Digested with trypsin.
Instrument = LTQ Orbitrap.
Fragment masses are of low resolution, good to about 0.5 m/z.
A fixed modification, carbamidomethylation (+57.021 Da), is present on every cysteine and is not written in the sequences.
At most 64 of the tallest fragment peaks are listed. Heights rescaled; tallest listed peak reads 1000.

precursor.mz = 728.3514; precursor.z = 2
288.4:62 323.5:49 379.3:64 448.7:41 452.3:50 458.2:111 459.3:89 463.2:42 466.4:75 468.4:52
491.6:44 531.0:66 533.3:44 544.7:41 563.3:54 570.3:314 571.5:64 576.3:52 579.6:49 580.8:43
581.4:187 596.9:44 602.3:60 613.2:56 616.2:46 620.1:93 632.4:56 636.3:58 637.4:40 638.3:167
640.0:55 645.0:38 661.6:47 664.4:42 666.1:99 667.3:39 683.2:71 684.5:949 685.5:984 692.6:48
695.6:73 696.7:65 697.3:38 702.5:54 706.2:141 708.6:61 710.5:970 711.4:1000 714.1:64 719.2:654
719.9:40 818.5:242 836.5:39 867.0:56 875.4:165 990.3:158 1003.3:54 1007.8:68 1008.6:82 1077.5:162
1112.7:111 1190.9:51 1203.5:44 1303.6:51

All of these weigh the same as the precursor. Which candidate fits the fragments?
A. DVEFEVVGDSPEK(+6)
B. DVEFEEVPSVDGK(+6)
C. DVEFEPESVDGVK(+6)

Choice A (DVEFEVVGDSPEK(+6)). Tally of matched b and y ions: 14 for A, 5 for B and 5 for C.

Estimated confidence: near certain, 99%
Peaks accounted for: b7 or y8-18 (818.5) | y5 (581.4) | y6 (638.3) | b8 (875.4) | b10 (1077.5) | b9 (990.3) | y10 (1112.7) | b5 (620.1) | y4 (466.4) | y3 (379.3) | b5-18 (602.3) | y5-18 (563.3) | b12 (1303.6) | a4 (463.2) | y8 (836.5)